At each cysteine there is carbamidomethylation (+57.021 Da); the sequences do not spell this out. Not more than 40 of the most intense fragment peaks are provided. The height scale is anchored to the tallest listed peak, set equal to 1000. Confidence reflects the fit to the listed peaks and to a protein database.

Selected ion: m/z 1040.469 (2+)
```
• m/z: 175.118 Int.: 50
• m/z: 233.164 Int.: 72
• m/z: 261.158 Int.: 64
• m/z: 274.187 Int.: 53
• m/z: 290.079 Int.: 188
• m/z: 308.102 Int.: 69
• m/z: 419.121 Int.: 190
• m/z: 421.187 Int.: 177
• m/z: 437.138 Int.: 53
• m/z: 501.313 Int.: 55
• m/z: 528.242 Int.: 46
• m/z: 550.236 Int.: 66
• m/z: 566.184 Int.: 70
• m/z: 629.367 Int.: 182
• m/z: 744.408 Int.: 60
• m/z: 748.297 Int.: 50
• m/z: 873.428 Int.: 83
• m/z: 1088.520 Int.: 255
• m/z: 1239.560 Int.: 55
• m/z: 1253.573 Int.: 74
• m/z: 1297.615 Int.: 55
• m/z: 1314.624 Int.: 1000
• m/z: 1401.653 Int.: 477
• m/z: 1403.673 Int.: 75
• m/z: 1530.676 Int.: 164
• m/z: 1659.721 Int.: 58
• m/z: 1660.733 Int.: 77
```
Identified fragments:
- y(1) +R, 175.118
- y(2) +V, 274.187
- y(4) +NL, 501.313
- y(5) +Q, 629.367
- y(6) +D, 744.408
- y(7) +E, 873.428
- y(9) +SQ, 1088.520
- y(11) +PE, 1314.624
- y(12) +S, 1401.653
- y(13) +E, 1530.676
- y(14) +E, 1659.721
- b(2) +IF, 261.158
- b(3) +C, 421.187
- b(4) +E, 550.236
- y(11)-NH3, 1297.615
- b(6)-H2O, 748.297
- a(2), 233.164
- int. CE, 290.079
- int. FC, 308.102
- int. CEE, 419.121
- int. FCEE, 566.184
- y(14) 13C, 1660.733
Top hit: IFCEESPESQEDQNLVR
Chance of being right: 0.99
Theoretical neutral mass: 2078.9215 Da | Backbone bonds with an ion: 12 of 16 | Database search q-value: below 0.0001 | Protein: SH3 domain-containing protein (100120903, A0A7M7IZ24) | Residues: 612-628 | Species: Nasonia vitripennis | Measured neutral mass: 2078.923 Da

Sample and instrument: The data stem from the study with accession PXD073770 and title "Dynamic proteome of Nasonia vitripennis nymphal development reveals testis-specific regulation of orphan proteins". Source organism: Nasonia vitripennis. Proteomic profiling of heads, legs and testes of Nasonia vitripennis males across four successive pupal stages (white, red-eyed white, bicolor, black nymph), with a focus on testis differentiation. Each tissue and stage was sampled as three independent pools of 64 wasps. Proteins were cut into peptides with trypsin. Source instrument: Q Exactive HF.